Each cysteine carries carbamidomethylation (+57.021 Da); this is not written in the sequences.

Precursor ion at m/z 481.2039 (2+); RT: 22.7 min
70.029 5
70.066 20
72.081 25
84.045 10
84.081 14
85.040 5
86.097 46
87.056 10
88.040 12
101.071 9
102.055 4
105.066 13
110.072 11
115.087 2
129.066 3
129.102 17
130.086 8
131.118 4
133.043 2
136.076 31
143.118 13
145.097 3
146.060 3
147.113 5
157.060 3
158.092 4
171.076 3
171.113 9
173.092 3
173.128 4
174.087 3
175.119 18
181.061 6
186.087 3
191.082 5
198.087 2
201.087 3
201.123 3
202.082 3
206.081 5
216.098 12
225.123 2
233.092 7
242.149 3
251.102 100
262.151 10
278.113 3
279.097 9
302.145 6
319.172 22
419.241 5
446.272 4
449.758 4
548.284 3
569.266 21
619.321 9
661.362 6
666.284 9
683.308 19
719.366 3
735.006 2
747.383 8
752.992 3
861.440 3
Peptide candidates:
1. DYNSYGSR | near certain, 98%
PTMs: none | Molecular formula: C40H56N12O16 | Theoretical neutral mass: 960.3937 Da | Mass error: -0.5 ppm | Share of listed intensity explained: 45% | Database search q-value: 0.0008 | Taxon: Sparus aurata | Observed mass: 960.393 Da
Peak labels: 87.06 is N immonium, 88.04 is a1, 136.08 is Y immonium, 158.09 is y1-NH3, 174.09 is int NS-CO, 175.12 is y1, 202.08 is int NS, 251.10 is a2, 262.15 is y2, 278.11 is int YN, 279.10 is b2, 302.15 is y3-NH3, 319.17 is y3, 569.27 is y5, 666.28 is y6-NH3, 683.31 is y6

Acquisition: Material from Sparus aurata was analysed. Conditions of this sample: material: liver; trial: net handling; time: 45 days. Digestion enzyme: trypsin. MS/MS acquired on Q Exactive.